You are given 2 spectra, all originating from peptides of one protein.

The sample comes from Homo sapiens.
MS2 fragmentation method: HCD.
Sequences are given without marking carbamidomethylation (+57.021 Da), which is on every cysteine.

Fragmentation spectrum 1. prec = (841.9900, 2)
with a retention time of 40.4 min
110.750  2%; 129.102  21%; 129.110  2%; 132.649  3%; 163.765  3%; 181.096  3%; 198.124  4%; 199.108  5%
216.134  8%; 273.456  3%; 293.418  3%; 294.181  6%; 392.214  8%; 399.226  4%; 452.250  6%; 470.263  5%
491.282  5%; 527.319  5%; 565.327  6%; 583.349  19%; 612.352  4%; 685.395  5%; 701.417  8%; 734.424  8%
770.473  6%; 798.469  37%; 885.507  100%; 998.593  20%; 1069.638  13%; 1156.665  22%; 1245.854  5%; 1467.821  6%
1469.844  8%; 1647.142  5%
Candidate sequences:
1) SKPTLSALPSPLVTSGK (near certain, 99%)
Annotation: y4 at 392.21 | y5 at 491.28 | y7 at 701.42 | y9 at 885.51 | y10 at 998.59 | y11 at 1069.64 | y12 at 1156.67 | y15 at 1467.82 | y15++ at 734.42 | b2 at 216.13 | b5 at 527.32 | b7 at 685.40 | b8 at 798.47 | y1-H2O at 129.10 | b2-H2O at 198.12 | b2-NH3 at 199.11 | a8 at 770.47 | internal PTLS at 399.23 | internal PTLSA at 470.26 | internal PTLSAL at 583.35

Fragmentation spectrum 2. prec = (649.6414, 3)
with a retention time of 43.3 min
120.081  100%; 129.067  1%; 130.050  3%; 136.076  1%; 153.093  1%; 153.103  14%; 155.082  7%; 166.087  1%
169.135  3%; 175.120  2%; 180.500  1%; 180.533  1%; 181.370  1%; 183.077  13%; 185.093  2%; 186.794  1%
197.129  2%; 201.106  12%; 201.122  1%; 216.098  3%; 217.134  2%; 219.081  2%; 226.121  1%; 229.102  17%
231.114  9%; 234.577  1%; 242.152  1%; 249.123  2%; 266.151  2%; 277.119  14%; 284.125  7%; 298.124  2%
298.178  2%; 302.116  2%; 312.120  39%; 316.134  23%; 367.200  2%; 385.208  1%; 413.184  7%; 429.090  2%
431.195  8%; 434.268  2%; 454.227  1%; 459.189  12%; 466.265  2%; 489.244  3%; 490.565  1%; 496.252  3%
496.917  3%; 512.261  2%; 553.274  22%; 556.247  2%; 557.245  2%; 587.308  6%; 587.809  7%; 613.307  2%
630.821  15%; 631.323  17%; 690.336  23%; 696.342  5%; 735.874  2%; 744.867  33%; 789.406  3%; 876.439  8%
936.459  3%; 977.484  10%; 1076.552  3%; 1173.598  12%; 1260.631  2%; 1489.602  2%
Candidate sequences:
1) (pyro)-QAEFPMSPVTSVHGGTYR (near certain, 99%)
Annotation: y1 at 175.12 | y4 at 496.25 | y5 at 553.27 | y6 at 690.34 | y7 at 789.41 | y8 at 876.44 | y9 at 977.48 | y9++ at 489.24 | y10 at 1076.55 | y11 at 1173.60 | y11++ at 587.31 | y12 at 1260.63 | y12++ at 630.82 | y13++ at 696.34 | y14++ at 744.87 | b2 at 183.08 | b3 at 312.12 | b4 at 459.19 | b5 at 556.25 | a2 at 155.08 | a3 at 284.13 | a4 at 431.20 | internal PV-CO at 169.14 | internal SP at 185.09 | internal PV at 197.13 | internal PM-CO at 201.11 | internal VT at 201.12 | internal GGT at 216.10 | internal MS at 219.08 | internal PM at 229.10 | internal EF-CO at 249.12 | internal EF at 277.12 | internal PMS-H2O at 298.12 | internal PVT at 298.18 | internal PMS at 316.13 | internal SPVT at 385.21 | internal PMSP at 413.18 | internal PMSPVT at 613.31 | immonium F at 120.08 | immonium Y at 136.08 | y11++ iso1 at 587.81 | y12++ iso1 at 631.32

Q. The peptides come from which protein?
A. Leukocyte immunoglobulin-like receptor subfamily B member 4 (LILRB4, Q8NHJ6).

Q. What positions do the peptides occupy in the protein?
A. SKPTLSALPSPLVTSGK (122-138), QAEFPMSPVTSVHGGTYR (177-194).

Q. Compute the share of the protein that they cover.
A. 35 of 448 residues, which is 8%.